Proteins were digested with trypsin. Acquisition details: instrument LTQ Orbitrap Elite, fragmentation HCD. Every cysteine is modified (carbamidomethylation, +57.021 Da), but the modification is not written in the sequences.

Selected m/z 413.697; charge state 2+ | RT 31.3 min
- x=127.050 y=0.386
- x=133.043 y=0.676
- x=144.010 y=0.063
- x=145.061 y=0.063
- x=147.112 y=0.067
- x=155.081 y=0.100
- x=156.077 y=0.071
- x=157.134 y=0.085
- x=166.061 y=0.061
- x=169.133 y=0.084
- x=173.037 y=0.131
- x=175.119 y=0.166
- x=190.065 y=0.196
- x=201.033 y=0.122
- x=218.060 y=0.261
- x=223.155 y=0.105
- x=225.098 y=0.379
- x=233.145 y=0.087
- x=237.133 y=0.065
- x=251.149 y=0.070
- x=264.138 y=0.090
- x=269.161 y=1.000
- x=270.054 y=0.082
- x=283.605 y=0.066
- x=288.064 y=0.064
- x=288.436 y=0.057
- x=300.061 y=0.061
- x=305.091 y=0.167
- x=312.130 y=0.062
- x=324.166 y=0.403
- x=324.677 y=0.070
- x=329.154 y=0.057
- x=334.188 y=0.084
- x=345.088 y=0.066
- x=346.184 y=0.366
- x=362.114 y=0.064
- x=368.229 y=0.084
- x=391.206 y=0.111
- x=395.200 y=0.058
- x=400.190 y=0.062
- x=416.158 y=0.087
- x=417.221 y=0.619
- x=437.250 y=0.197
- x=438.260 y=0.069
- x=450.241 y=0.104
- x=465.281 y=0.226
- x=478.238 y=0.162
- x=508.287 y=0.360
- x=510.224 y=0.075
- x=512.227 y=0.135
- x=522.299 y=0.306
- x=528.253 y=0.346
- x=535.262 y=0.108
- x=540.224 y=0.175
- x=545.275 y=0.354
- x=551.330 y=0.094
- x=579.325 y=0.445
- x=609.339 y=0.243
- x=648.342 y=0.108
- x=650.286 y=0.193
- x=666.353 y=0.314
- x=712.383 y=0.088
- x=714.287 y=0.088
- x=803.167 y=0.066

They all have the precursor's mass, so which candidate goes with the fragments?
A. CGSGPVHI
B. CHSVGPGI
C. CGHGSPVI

Best fit: A
Matching b and y ions: 10 for A, 1 for B and 3 for C.

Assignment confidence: 99%
Fragment annotation: y2 269.161; a1 133.043; y7 666.353; y5 522.299; b2 218.060; y6 609.339; y4 465.281; a2 190.065; b6-H2O 540.224; b3 305.091; internal-GPVH 391.206; y7-H2O 648.342; y4++ 233.145; internal-PVH 334.188; y3 368.229; y7-H2O++ 324.677; y2-H2O 251.149; b4 362.114